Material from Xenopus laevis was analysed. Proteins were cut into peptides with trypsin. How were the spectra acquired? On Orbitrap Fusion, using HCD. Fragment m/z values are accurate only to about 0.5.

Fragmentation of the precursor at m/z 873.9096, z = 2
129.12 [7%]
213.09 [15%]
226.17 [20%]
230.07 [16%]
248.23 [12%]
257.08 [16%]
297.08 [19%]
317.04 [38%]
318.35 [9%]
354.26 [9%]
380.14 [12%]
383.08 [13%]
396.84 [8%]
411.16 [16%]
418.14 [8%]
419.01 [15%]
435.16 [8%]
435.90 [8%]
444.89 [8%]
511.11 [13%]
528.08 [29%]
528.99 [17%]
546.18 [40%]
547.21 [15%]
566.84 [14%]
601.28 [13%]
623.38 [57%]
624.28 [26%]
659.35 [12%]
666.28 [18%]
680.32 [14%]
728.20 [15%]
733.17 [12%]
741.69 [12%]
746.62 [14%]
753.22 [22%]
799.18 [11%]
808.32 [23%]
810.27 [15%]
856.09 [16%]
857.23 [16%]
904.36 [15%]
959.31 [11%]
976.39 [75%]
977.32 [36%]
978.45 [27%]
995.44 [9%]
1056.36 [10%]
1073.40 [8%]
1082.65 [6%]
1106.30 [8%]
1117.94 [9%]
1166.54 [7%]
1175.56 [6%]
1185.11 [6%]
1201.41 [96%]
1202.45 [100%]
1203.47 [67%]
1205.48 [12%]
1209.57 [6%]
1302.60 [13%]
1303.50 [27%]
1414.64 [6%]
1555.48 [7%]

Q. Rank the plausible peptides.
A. MGQQTPQPAGQPDYTK (secure, 99%)

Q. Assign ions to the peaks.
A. 129.12 -> y1-H2O+, 230.07 -> y2-H2O+, 248.23 -> y2+, 317.04 -> b3+, 411.16 -> y3+, 528.08 -> b5-H2O+, 546.18 -> b5+, 547.21 -> b5+ isotope, 601.28 -> y11++, 623.38 -> y5+, 624.28 -> y5+ isotope, 753.22 -> b7-H2O+, 808.32 -> y7+, 959.31 -> y9-NH3+, 976.39 -> y9+, 977.32 -> y9+ isotope, 1201.41 -> y11+, 1302.60 -> y12+